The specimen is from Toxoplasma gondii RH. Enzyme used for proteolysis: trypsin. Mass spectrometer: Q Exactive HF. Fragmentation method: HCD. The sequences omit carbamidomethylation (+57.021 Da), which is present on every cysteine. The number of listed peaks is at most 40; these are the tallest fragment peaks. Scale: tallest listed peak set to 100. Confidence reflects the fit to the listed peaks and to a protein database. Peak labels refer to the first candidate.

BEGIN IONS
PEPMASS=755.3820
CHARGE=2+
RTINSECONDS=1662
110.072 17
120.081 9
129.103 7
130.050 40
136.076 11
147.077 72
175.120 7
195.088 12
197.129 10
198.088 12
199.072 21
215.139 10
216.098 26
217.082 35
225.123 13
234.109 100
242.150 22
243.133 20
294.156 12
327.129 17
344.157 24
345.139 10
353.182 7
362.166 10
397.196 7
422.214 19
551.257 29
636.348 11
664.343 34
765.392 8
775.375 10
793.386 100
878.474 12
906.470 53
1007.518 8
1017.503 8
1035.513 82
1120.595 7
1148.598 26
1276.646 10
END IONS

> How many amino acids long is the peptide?
Its length is 13 residues.

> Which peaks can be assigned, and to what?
{"147.077": "y1 +Q", "234.109": "y2 +S", "362.166": "y3 +Q", "195.088": "b2 +HG", "294.156": "b3 +V", "422.214": "b4 +Q", "551.257": "b5 +E", "664.343": "b6 +L", "793.386": "b7 +E", "397.196": "b7++", "906.470": "b8 +I", "1035.513": "b9 +E", "1148.598": "b10 +L", "1276.646": "b11 +Q", "130.050": "y1-NH3", "216.098": "y2-H2O", "217.082": "y2-NH3", "344.157": "y3-H2O", "345.139": "y3-NH3", "775.375": "b7-H2O", "1017.503": "b9-H2O", "636.348": "a6", "765.392": "a7", "878.474": "a8", "1007.518": "a9", "1120.595": "a10", "215.139": "int(EL-CO)", "225.123": "int(EL-H2O)", "242.150": "int(LQ)", "243.133": "int(EL)", "110.072": "H immonium"}

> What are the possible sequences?
HGVQELEIELQSQ
Match confidence: confident, 99%
Lower-ranked matches: none

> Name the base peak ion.
Ion: b7. m/z: 793.386. Corresponds to the first 7 residues (HGVQELE), charge 1+.

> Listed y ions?
y1, y2 and y3.

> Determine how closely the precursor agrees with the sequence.
The calculated m/z comes out at 755.3808, for an error of +1.6 ppm.

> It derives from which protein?
Keratin, type I cytoskeletal 9 (KRT9, P35527, Homo sapiens), residues 375 to 387.